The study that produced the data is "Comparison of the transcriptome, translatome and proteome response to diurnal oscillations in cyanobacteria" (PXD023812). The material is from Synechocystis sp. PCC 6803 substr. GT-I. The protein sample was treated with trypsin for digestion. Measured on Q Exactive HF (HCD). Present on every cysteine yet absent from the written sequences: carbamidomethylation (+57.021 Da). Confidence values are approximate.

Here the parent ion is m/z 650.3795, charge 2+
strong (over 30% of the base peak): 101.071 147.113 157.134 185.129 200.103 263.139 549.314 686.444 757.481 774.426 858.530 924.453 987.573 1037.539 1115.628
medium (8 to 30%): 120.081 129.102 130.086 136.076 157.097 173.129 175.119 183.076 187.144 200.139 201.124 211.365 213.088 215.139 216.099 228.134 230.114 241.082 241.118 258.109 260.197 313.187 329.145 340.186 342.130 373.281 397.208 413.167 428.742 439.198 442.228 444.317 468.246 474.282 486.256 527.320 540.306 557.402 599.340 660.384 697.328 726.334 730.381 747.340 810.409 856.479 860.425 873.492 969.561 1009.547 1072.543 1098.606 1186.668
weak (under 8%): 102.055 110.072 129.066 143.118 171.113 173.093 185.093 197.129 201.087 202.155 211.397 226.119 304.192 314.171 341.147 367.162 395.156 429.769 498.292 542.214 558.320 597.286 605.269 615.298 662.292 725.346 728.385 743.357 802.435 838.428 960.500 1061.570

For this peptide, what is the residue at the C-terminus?
Lysine [K].

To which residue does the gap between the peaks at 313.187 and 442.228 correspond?
Taking the difference yields 129.041, in agreement with glutamate (E), residue mass 129.043.

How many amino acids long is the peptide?
12 amino acid residues.

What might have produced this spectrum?
LAQETAELALLK
Est. probability: 0.99

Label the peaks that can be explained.
y1 = 147.113 | y2 = 260.197 | y3 = 373.281 | y4 = 444.317 | y5 = 557.402 | y6 = 686.444 | y7 = 757.481 | y8 = 858.530 | y8(2+) = 429.769 | y9 = 987.573 | y10 = 1115.628 | y10(2+) = 558.320 | y11 = 1186.668 | b2 = 185.129 | b3 = 313.187 | b4 = 442.228 | b7 = 743.357 | y1-H2O = 129.102 | y1-NH3 = 130.086 | y9-H2O = 969.561 | y10-NH3 = 1098.606 | y10-H2O(2+) = 549.314 | b6-NH3 = 597.286 | b7-H2O = 725.346 | b7-NH3 = 726.334 | b8-H2O = 838.428 | a2 = 157.134 | internal TA = 173.093 | internal AE-H2O = 183.076 | internal AQ = 200.103 | internal AE = 201.087 | internal QE-CO = 230.114 | internal QE = 258.109 | internal AEL = 314.171 | internal AQE = 329.145 | imm(Q) = 101.071 | imm(E) = 102.055

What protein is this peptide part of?
Formyltetrahydrofolate deformylase (purU, Q55135), residues 150 to 161.

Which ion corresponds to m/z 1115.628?
The peak at m/z 1115.628 belongs to y10, i.e. the last 10 residues (QETAELALLK), charge 1+.

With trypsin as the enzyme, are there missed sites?
None present.

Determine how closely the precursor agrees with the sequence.
Computed m/z 650.3796, giving -0.1 ppm error.